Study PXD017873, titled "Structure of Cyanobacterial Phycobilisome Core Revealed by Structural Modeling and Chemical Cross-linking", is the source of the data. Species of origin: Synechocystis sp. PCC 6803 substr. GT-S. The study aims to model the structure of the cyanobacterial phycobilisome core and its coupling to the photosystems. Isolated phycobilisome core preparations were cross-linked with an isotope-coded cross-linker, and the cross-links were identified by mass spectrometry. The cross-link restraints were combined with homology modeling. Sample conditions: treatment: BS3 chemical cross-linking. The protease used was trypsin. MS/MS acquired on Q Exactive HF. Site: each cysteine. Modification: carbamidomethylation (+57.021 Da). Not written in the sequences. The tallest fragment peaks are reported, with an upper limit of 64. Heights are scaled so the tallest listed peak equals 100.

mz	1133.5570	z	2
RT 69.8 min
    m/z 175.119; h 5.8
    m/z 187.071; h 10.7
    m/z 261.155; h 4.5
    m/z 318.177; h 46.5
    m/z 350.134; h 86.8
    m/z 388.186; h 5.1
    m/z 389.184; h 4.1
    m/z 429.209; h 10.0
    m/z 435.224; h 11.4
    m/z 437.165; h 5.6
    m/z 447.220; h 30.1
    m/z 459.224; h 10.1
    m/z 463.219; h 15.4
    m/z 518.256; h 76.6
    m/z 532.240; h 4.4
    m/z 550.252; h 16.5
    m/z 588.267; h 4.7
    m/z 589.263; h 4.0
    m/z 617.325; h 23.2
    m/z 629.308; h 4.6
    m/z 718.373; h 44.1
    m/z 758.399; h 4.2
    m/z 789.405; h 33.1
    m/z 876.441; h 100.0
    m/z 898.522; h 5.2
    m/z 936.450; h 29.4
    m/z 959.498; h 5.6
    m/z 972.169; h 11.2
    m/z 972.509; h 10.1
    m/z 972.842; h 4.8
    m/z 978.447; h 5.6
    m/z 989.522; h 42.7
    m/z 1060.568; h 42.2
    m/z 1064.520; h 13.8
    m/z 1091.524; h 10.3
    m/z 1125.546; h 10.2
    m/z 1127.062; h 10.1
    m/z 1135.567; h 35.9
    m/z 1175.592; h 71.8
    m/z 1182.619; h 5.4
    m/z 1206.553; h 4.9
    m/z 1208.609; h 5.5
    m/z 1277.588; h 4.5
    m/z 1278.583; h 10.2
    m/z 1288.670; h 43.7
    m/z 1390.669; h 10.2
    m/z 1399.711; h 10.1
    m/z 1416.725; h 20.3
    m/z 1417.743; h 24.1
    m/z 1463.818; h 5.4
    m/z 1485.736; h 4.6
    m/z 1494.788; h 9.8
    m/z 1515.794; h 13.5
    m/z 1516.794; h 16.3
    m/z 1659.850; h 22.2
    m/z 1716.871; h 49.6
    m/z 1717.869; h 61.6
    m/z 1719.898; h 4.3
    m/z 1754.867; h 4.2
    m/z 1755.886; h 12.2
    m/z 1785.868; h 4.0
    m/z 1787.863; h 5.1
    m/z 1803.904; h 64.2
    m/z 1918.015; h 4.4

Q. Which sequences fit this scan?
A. RGEYLSGSQLDALSATVAEGNK
Confidence in the match: probable

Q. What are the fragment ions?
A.
- y2, 261.16
- y3, 318.18
- y4, 447.22
- y5, 518.26
- y6, 617.33
- y7, 718.37
- y8, 789.41
- y9, 876.44
- y10, 989.52
- y11, 1060.57
- y12, 1175.59
- y13, 1288.67
- y14, 1416.73
- b9, 978.45
- b11, 1206.55
- b12, 1277.59
- b13, 1390.67
- y4-H2O, 429.21
- y10-NH3, 972.51
- y14-NH3, 1399.71
- y15-H2O, 1485.74
- internal-GE, 187.07
- internal-GEY, 350.13
- internal-GEYL, 463.22

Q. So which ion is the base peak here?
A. That's y9 at m/z 876.441, in other words the last 9 residues (SATVAEGNK), charge 1+.

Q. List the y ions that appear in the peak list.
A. y2, y3, y4, y5, y6, y7, y8, y9, y10, y11, y12, y13 and y14.

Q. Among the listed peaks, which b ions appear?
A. b9, b11, b12 and b13.

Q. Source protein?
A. C-phycocyanin beta subunit (cpcB, Q54714), residues 15 to 36.